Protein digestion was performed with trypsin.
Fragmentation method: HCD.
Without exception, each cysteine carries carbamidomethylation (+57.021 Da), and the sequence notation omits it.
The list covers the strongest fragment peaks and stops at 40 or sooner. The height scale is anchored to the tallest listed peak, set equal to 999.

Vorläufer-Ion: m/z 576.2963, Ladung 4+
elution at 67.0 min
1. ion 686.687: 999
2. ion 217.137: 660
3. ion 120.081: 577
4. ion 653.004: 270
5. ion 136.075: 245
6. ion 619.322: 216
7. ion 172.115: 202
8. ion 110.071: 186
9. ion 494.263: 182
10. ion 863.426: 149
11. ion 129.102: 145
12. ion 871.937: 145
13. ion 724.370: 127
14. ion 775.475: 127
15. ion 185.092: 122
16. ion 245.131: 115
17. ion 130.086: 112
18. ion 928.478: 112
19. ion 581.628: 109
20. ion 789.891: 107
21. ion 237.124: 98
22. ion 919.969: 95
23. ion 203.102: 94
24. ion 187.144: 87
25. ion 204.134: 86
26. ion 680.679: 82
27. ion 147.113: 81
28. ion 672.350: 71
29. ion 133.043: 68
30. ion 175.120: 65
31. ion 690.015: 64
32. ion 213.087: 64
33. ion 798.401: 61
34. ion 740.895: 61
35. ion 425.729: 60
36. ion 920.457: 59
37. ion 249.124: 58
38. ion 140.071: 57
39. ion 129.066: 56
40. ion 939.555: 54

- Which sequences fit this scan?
  MITTLFDTMRIEELNRYR
Probability correct: 99%

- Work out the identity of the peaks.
    120.08 imm. F
  136.08 imm. Y
  175.12 y1
  185.09 int(TT-H2O)
  203.10 int(TT)
  217.14 a2
  245.13 b2
  425.73 y6++
  494.26 y11+++
  581.63 y13+++
  619.32 y14+++
  653.00 y15+++
  686.69 y16+++
  740.90 y11++
  789.89 y12-NH3++
  798.40 y12++
  863.43 y13-NH3++
  871.94 y13++
  919.97 y14-NH3++
  928.48 y14++

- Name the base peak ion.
  The ion y16+++ gives the peak at m/z 686.687; it corresponds to the last 16 residues (TTLFDTMRIEELNRYR), charge 3+.